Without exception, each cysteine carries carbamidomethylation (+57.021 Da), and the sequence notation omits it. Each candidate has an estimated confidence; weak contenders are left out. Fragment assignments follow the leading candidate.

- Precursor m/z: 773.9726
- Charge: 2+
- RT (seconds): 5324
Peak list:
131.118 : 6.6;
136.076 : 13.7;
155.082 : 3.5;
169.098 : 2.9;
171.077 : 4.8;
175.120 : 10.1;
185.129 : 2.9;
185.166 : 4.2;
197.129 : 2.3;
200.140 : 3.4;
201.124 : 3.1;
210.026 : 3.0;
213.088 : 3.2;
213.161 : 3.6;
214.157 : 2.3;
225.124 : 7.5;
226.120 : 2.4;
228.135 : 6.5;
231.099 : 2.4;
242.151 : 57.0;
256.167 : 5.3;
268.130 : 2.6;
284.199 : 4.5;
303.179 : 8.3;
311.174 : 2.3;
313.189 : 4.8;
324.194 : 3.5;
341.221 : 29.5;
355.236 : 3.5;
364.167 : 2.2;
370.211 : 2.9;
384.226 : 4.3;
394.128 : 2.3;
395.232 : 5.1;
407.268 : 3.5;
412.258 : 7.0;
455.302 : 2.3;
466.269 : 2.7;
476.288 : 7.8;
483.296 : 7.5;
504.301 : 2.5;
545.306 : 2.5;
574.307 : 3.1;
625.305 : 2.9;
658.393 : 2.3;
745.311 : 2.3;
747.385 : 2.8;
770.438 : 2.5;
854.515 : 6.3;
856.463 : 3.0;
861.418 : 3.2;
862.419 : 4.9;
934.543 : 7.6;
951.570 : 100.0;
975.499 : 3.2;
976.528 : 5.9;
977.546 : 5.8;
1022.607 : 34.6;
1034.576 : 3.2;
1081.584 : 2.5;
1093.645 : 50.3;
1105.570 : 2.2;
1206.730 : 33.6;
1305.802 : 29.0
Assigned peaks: 175.120 is y1 +R, 303.179 is y2 +Q, 545.306 is y4 +LE, 658.393 is y5 +I, 854.515 is y7 +PV, 951.570 is y8 +P, 476.288 is y8++, 1022.607 is y9 +A, 1093.645 is y10 +A, 1206.730 is y11 +I, 1305.802 is y12 +V, 242.151 is b2 +IQ, 341.221 is b3 +V, 934.543 is y8-NH3, 225.124 is b2-NH3, 324.194 is b3-NH3, 214.157 is a2, 169.098 is internal-AP, 185.129 is internal-IA, 185.166 is internal-VI-CO, 197.129 is internal-PV, 200.140 is internal-QV-CO, 213.161 is internal-VI, 228.135 is internal-QV, 256.167 is internal-IAA, 284.199 is internal-VIA, 355.236 is internal-VIAA, 407.268 is internal-PPVI, 412.258 is internal-QVIA
Interpretation: IQVIAAPPVILEQR [very high]
Modifications: none
Formula: C71H123N19O19
Precursor error: +4.1 ppm
Intensity explained: 77%
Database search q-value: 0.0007
Species: Homo sapiens
Measured neutral mass: 1545.931 Da

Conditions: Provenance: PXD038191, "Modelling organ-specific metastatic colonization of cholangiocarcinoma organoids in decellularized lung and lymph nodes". Source organism: Homo sapiens. Experimental condition: material: decellularized lung tissue. Proteins were cut into peptides with trypsin. Peptides were fragmented with HCD and the spectra were recorded on Orbitrap Fusion Lumos.